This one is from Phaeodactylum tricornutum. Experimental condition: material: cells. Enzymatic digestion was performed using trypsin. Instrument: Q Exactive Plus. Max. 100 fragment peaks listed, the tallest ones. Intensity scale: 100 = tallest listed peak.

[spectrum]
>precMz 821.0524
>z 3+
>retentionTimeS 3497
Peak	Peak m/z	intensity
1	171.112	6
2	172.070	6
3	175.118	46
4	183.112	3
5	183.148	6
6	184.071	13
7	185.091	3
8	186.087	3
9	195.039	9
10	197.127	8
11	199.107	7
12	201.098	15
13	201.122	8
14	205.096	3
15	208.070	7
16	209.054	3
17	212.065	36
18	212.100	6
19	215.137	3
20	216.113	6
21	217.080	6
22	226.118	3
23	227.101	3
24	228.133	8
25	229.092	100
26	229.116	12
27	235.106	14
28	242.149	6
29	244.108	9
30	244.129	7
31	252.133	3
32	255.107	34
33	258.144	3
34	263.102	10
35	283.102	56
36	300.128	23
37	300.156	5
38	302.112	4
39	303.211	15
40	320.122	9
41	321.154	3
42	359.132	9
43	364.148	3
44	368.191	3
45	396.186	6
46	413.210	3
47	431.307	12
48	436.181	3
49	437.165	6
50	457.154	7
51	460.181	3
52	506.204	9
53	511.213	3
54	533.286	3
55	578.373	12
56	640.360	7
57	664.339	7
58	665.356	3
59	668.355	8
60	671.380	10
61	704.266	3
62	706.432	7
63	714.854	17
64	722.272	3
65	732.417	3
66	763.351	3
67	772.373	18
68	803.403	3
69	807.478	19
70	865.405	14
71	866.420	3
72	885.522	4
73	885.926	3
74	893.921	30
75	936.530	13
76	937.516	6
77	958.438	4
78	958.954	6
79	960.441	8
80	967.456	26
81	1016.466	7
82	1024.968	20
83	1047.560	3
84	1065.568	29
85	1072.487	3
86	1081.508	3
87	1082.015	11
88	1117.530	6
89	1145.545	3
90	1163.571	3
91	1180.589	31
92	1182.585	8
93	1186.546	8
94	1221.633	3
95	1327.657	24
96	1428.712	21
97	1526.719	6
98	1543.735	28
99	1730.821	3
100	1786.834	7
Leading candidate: (cam)-NGAIDFGWDTFDEETQFKKR [likely]
Observed mass: 2460.135 Da
Matched peaks: 172.07 b1, 175.12 y1, 201.10 a2, 201.12 int(ID-CO), 205.10 int(FG), 212.07 b2-NH3, 216.11 int(GW-CO), 217.08 int(DT), 229.09 b2, 229.12 int(ID), 235.11 int(DF-CO), 242.15 int(GAI), 244.11 int(GW), 263.10 int(DF), 283.10 b3-NH3, 300.13 b3, 300.16 int(AID), 302.11 int(WD), 303.21 y2, 320.12 int(DFG), 359.13 int(GWD), 364.15 int(DTF), 396.19 b4-NH3, 413.21 b4, 431.31 y3, 460.18 int(GWDT), 506.20 int(DFGW), 511.21 b5-NH3, 533.29 y8^2, 578.37 y4, 664.34 y10^2, 706.43 y5, 714.85 y11^2, 772.37 y12^2, 807.48 y6, 865.41 y13^2, 893.92 y14^2, 936.53 y7, 958.44 y15-H2O^2, 958.95 y15-NH3^2, 967.46 y15^2, 1016.47 y16-NH3^2, 1024.97 y16^2, 1047.56 y8-H2O, 1065.57 y8, 1072.49 y17-H2O^2, 1081.51 y17^2, 1145.55 y19^2, 1163.57 y9-NH3, 1180.59 y9, 1327.66 y10, 1428.71 y11, 1526.72 y12-NH3, 1543.74 y12, 1786.83 y14